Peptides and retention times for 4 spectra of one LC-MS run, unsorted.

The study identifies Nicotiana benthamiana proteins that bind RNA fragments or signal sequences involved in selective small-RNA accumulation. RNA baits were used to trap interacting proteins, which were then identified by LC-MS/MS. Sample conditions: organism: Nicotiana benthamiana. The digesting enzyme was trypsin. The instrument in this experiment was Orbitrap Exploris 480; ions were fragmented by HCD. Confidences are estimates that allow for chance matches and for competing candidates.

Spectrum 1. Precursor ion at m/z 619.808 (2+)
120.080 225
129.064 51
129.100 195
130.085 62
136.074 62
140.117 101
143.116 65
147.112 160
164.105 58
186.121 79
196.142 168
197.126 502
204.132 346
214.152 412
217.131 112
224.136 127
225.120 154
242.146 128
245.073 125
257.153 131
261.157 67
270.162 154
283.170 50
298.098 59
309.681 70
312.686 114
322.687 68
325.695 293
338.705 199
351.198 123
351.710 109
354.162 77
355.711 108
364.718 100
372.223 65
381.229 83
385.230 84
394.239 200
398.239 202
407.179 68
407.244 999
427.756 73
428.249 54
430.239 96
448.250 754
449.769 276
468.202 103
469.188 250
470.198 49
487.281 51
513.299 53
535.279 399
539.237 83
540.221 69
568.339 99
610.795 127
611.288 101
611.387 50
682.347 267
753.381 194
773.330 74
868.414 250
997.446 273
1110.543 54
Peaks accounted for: {"120.080": "imm(F)", "129.100": "y1-H2O+", "130.085": "y1-NH3+", "147.112": "y1+", "186.121": "y2-H2O+", "204.132": "y2+", "214.152": "a2+", "224.136": "b2-H2O+", "225.120": "b2-NH3+", "242.146": "b2+", "245.073": "internal-ED", "351.198": "y3+", "354.162": "b3-NH3+", "430.239": "y4-H2O+", "448.250": "y4+", "468.202": "b4-H2O+", "469.188": "b4-NH3+", "535.279": "y5+", "539.237": "b5-H2O+", "540.221": "b5-NH3+", "610.795": "parent-H2O++", "611.288": "parent-NH3++", "682.347": "y6+", "753.381": "y7+", "773.330": "b7-H2O+", "868.414": "y8+", "997.446": "y9+", "1110.543": "y10+"}
Peptide call: QLEDAFSPFGK
Confidence in the match: confident
Recorded at 89.8 min

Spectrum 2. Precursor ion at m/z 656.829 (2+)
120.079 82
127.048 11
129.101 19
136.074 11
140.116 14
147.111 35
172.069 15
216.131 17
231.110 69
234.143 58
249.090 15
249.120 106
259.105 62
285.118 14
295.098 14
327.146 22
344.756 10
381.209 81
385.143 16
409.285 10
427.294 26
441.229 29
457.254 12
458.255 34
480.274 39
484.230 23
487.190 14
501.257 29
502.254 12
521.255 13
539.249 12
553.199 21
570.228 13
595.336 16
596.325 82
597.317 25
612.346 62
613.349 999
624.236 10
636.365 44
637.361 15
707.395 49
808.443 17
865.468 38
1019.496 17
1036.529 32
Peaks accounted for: {"120.079": "imm(F)", "129.101": "y1-H2O+", "147.111": "y1+", "216.131": "y2-H2O+", "234.143": "y2+", "249.120": "a2+", "259.105": "b2-H2O+", "381.209": "y3+", "480.274": "y4+", "487.190": "b5-H2O+", "636.365": "y6+", "707.395": "y7+", "808.443": "y8+", "865.468": "y9+", "1019.496": "y11-NH3+", "1036.529": "y11+"}
Peptide call: EFGNGTAGVVFSK
Confidence in the match: confident
Recorded at 79.2 min

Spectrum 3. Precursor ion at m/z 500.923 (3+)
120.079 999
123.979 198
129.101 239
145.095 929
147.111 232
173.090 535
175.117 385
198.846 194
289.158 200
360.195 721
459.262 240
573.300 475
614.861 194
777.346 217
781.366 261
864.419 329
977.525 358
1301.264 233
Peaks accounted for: {"120.079": "imm(F)", "145.095": "a2+", "173.090": "b2+", "175.117": "y1+", "289.158": "y2+", "360.195": "y3+", "459.262": "y4+", "573.300": "y5+", "864.419": "y8+"}
Peptide call: TAVDHLSGFNVANR
Confidence in the match: confident
Recorded at 73.4 min

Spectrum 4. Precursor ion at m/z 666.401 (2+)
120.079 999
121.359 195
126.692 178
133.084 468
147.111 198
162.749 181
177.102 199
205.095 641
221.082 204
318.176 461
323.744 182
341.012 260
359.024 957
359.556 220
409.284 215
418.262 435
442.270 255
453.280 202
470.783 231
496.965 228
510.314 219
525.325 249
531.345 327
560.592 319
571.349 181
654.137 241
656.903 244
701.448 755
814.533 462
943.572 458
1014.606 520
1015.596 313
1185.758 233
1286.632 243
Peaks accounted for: {"120.079": "imm(F)", "147.111": "y1+", "177.102": "a2+", "205.095": "b2+", "318.176": "b3+", "418.262": "y4+", "531.345": "y5+", "701.448": "y7+", "814.533": "y8+", "943.572": "y9+", "1014.606": "y10+"}
Peptide call: FGLAELGIITGLK
Confidence in the match: confident
Recorded at 99.4 min